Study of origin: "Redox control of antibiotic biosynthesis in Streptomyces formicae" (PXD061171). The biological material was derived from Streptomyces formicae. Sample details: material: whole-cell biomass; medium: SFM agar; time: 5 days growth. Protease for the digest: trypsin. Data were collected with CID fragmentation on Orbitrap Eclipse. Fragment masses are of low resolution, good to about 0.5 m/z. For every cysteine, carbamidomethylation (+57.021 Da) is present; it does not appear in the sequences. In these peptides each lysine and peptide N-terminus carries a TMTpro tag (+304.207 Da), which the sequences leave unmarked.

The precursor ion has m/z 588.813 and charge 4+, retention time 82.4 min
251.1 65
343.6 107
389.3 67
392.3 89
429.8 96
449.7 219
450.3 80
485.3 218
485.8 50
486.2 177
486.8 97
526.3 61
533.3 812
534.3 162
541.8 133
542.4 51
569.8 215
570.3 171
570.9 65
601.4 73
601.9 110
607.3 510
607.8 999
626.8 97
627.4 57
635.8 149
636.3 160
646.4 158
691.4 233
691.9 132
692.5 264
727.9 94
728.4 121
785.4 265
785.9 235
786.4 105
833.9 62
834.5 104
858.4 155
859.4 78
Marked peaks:
389.3	y3
526.3	y4
343.6	y5^2
858.4	y7
429.8	y7^2
607.8	y10^2
635.8	y11^2
692.5	y12^2
727.9	y13^2
785.4	y14^2
569.8	y15^3
533.3	b2
646.4	b3
392.3	b4^2
449.7	b5^2
485.3	b6^2
570.3	b8^2
691.4	b10^2
833.9	b13^2
541.8	b7^2 or y9-H2O^2
626.8	b9^2 or y11-H2O^2
534.3	b2 M+1
859.4	y7 M+1
Peptide call: LDLHDALGLELGDCHTIR, probability 0.99
Mods: only the fixed ones; Monoisotopic mass: 2351.2228 Da; Backbone bonds with an ion: 12 of 17; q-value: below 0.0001; Source protein: carbonic anhydrase (KY5_2073, A0A291Q5S9); Protein positions: 62-79; Organism: Streptomyces formicae; Measured neutral mass: 2351.223 Da